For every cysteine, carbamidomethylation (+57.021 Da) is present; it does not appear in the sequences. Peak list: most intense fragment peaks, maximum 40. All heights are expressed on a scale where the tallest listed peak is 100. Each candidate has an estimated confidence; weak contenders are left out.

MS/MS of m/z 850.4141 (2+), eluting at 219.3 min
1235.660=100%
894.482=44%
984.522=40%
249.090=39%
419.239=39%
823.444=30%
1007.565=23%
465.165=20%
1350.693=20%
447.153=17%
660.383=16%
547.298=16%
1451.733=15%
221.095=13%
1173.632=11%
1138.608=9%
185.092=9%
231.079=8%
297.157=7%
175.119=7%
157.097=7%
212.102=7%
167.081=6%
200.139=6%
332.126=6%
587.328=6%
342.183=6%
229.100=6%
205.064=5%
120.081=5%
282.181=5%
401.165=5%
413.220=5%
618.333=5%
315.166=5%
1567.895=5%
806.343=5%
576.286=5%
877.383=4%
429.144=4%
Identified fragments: y1 at 175.12, y3 at 419.24, y4 at 547.30, y5 at 660.38, y6 at 823.44, y7 at 894.48, y8 at 1007.57, y9 at 1138.61, y10 at 1235.66, y10++ at 618.33, y11 at 1350.69, y12 at 1451.73, b2 at 249.09, b4 at 465.17, b7 at 806.34, b8 at 877.38, b2-CH4SO at 185.09, b2-H2O at 231.08, b3-H2O at 332.13, b4-CH4SO at 401.17, b4-H2O at 447.15, a2 at 221.10, int. PM at 229.10, int. PML at 342.18, int. PMLA at 413.22, int. PMLAY at 576.29, imm(F) at 120.08
First choice: M[+15.9949]TTDPMLAYLQPFR
ID confidence: 99%
Modifications: oxidation on M1 | Elemental formula: C76H118N18O22S2 | Calculated mass: 1698.8109 Da | Intensity explained: 80% | From protein: Serine-protein kinase ATM (ATM, Q13315) | Location: 1755-1768 | Organism: Homo sapiens | Order not fixed by the main ion series: M1-T2, P12-F13

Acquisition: The sample under study is from Homo sapiens. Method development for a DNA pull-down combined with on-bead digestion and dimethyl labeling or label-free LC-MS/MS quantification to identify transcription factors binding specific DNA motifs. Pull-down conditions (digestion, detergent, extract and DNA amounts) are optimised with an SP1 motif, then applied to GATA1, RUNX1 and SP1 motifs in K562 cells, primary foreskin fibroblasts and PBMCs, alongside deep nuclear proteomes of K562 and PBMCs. Sample conditions: material: peripheral blood mononuclear cell nuclear extract; treatment: none (nuclear proteome); extract: nuclear extract, FASP digest; method: label-free, SAX fractionation; fraction: SAX pH 5. The protease here was trypsin. Note that fragmentation was by HCD.